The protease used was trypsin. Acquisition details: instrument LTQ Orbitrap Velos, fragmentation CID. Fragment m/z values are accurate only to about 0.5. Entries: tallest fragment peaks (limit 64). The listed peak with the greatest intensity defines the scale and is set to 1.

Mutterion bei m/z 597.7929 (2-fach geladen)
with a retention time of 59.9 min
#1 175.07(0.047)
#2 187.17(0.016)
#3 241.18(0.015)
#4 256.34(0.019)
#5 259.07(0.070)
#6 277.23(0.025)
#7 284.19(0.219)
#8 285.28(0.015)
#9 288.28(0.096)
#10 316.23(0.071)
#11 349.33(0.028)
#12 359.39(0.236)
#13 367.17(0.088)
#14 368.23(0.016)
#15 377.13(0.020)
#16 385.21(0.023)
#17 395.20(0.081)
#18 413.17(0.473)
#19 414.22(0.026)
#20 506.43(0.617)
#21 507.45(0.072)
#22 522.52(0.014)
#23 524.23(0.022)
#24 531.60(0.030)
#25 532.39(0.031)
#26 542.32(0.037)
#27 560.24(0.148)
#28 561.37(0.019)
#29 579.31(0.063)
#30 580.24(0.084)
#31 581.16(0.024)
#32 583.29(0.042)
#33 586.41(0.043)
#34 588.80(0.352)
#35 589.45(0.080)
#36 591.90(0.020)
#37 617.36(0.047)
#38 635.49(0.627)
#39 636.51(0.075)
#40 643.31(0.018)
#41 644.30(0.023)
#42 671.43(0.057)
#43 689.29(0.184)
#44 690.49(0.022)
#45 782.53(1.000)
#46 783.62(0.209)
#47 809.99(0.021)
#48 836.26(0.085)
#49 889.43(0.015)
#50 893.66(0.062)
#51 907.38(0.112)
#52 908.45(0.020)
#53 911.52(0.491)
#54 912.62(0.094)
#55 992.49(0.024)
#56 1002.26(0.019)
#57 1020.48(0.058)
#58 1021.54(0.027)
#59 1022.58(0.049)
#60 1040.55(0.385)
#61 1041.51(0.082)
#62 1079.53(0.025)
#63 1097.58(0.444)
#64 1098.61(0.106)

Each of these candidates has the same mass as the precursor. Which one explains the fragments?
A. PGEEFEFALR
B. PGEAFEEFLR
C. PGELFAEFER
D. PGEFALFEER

Answer: A
Matched ions (b and y): 16 for A, 8 for B, 7 for C and 7 for D.

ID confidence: very strong, 99%
Peaks accounted for: 175.07 y1, 288.28 y2, 359.39 y3, 506.43 y4, 635.49 y5, 782.53 y6, 911.52 y7, 1040.55 y8, 1097.58 y9, 284.19 b3, 413.17 b4, 560.24 b5, 689.29 b6, 836.26 b7, 907.38 b8, 1020.48 b9, 617.36 y5-H2O, 1022.58 y8-H2O, 1079.53 y9-H2O, 395.20 b4-H2O, 542.32 b5-H2O, 671.43 b6-H2O, 889.43 b8-H2O, 385.21 a4, 532.39 a5, 992.49 a9, 588.80 precursor-H2O(2+), 414.22 b4+i, 507.45 y4+i, 561.37 b5+i, 636.51 y5+i, 690.49 b6+i, 783.62 y6+i, 908.45 b8+i, 912.62 y7+i, 1021.54 b9+i, 1041.51 y8+i, 1098.61 y9+i